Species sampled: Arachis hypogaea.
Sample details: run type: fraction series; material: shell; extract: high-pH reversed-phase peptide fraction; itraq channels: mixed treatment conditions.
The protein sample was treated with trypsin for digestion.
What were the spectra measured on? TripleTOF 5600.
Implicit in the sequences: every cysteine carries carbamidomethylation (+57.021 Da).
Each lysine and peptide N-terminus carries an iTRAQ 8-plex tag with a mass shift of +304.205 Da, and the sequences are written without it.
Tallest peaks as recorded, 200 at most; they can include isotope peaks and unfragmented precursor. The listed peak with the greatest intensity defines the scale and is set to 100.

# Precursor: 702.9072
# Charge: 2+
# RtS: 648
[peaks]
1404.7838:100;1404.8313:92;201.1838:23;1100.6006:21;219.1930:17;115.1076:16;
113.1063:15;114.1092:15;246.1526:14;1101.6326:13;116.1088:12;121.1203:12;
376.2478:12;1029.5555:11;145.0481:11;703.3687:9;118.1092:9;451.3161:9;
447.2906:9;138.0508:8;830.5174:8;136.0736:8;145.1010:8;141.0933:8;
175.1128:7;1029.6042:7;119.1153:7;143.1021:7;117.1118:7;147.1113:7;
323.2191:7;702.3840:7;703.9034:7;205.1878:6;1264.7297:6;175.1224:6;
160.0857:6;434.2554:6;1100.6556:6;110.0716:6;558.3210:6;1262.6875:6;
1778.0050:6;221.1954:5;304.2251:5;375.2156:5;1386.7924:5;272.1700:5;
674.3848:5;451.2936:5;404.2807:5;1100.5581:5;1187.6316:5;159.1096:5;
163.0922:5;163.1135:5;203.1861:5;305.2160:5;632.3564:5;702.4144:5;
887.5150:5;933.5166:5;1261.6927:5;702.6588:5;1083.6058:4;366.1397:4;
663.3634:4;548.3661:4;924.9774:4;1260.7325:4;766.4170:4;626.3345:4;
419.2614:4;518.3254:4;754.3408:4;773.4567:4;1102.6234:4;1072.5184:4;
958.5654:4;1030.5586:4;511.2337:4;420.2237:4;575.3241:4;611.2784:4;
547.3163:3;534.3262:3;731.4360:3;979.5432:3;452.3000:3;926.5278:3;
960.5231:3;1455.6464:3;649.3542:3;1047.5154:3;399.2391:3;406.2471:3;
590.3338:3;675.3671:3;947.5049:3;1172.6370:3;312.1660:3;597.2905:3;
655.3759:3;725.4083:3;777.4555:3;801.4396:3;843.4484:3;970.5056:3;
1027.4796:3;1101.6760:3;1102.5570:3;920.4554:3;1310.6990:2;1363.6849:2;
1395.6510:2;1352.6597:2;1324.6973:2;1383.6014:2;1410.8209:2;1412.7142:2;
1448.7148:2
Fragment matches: y(1) = 175.1224; y(2) = 246.1526; y(5) = 575.3241; y(6) = 674.3848; y(7) = 773.4567; y(10) = 1029.5555; b(1) = 376.2478; b(2) = 447.2906; b(3) = 518.3254; b(4) = 632.3564; b(5) = 731.4360; b(6) = 830.5174; tag ion = 305.2160; tag reporter = 113.1063; tag reporter = 114.1092; tag reporter = 115.1076; tag reporter = 116.1088; tag reporter = 117.1118; tag reporter = 118.1092; tag reporter = 119.1153; tag reporter = 121.1203; y(10) 13C = 1030.5586
Suggested sequence: AAANVVVTEAR (90%)
Modified residues: only the fixed ones
Molecular formula: C53[13C]7H105N18[15N]O19
Monoisotopic mass: 1403.8039 Da
Mass error: -2.9 ppm
Intensity explained: 21%
Backbone bonds with an ion: 8 of 10
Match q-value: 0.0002
Stretches of unproven order: V7-E9